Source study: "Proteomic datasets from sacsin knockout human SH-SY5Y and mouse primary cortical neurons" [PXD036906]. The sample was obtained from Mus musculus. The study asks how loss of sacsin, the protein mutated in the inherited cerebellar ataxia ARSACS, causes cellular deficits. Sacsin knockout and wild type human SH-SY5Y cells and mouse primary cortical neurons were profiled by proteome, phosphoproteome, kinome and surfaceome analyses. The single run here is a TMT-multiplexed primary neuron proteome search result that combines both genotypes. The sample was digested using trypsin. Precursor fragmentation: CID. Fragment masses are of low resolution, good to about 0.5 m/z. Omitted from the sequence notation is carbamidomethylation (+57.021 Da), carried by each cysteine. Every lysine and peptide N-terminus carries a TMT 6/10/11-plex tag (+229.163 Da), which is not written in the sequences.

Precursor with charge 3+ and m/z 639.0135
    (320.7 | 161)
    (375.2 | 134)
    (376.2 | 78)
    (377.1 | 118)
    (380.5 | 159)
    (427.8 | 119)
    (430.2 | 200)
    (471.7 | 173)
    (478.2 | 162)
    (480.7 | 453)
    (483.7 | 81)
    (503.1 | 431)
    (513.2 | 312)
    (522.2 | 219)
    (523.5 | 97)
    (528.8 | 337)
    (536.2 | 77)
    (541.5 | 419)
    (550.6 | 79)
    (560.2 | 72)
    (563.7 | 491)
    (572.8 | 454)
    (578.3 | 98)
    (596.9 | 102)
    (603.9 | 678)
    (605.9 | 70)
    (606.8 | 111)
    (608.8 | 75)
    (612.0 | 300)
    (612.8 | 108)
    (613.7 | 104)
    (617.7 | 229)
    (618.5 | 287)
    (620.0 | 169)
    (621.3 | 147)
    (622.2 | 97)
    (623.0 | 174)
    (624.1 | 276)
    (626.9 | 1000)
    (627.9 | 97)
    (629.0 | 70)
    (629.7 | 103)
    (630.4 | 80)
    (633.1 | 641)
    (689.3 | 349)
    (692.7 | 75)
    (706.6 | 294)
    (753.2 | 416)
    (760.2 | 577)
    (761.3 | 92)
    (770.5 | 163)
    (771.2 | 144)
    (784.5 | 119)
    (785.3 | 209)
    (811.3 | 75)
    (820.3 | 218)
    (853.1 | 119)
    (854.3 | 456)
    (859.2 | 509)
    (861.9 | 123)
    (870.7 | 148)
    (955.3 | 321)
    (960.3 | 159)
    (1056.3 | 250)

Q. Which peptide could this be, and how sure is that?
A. {"VCAEAVTTTLHQVTR": 0.99}

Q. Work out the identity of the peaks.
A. 375.2 [y3] | 503.1 [y4] | 320.7 [y5(2+)] | 753.2 [y6] | 377.1 [y6(2+)] | 854.3 [y7] | 427.8 [y7(2+)] | 955.3 [y8] | 478.2 [y8(2+)] | 1056.3 [y9] | 528.8 [y9(2+)] | 578.3 [y10(2+)] | 560.2 [b3] | 689.3 [b4] | 760.2 [b5] | 859.2 [b6] | 960.3 [b7] | 480.7 [b7(2+)] | 706.6 [b11(2+)] | 771.2 [b12(2+)] | 820.3 [b13(2+)] | 870.7 [b14(2+)] | 471.7 [b7-18(2+)] | 522.2 [b8-18(2+)] | 572.8 [b9-18(2+)] | 811.3 [b13-18(2+)] | 861.9 [b14-18(2+)] | 633.1 [parent-18(3+)] | 761.3 [b5+i]

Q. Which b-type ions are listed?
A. b3, b4, b5, b6, b7, b11, b12, b13 and b14.

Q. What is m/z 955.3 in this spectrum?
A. m/z 955.3 is assigned as y8, that is, the last 8 residues (TTLHQVTR), charge 1+.